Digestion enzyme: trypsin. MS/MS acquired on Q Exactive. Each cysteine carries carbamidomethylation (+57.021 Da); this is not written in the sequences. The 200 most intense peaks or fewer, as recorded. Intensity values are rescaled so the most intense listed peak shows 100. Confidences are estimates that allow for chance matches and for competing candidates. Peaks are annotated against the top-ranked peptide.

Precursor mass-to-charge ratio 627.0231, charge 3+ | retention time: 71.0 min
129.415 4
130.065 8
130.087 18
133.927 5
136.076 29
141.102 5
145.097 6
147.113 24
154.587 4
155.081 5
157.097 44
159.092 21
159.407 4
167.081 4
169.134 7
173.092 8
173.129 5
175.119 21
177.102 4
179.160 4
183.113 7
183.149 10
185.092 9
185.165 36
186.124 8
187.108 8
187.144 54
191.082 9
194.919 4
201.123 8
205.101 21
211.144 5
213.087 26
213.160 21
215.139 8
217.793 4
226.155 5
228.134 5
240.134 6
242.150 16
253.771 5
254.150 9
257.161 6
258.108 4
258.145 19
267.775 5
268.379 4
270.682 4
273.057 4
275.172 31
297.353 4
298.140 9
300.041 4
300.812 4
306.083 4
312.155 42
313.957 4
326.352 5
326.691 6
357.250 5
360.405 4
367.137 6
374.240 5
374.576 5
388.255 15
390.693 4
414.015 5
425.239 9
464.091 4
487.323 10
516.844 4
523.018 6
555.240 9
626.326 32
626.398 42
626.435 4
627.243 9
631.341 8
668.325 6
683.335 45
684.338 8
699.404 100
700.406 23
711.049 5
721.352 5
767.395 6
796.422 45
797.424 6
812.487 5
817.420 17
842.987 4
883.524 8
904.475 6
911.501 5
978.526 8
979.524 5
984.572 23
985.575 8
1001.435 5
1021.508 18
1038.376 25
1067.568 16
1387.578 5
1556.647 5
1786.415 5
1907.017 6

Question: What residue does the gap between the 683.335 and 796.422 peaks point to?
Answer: Taking the difference yields 113.087, in agreement with leucine or isoleucine (L/I), residue mass 113.084.

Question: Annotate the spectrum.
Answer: 147.113 y1+ +K, 275.172 y2+ +Q, 388.255 y3+ +I, 487.323 y4+ +V, 699.404 y6+ +PD, 812.487 y7+ +L, 883.524 y8+ +A, 984.572 y9+ +T, 226.155 b2+ +KP, 683.335 b6+, 796.422 b7+ +I, 1067.568 b10+ +VTA, 130.087 y1-NH3+, 257.161 y2-H2O+, 258.145 y2-NH3+, 978.526 b9-H2O+, 298.140 int PAE, 312.155 int PDV, 425.239 int LPDV, 555.240 int PAEEQ, 668.325 int PAEEQI, 684.338 b6+ isotope, 700.406 y6+ isotope, 797.424 b7+ isotope, 979.524 b9-H2O+ isotope, 985.575 y9+ isotope

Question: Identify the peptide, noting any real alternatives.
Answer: KPAEEQIVTALPDVIQK (0.99)

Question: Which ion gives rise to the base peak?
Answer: That peak, m/z 699.404, is y6+: the last 6 residues (PDVIQK), charge 1+.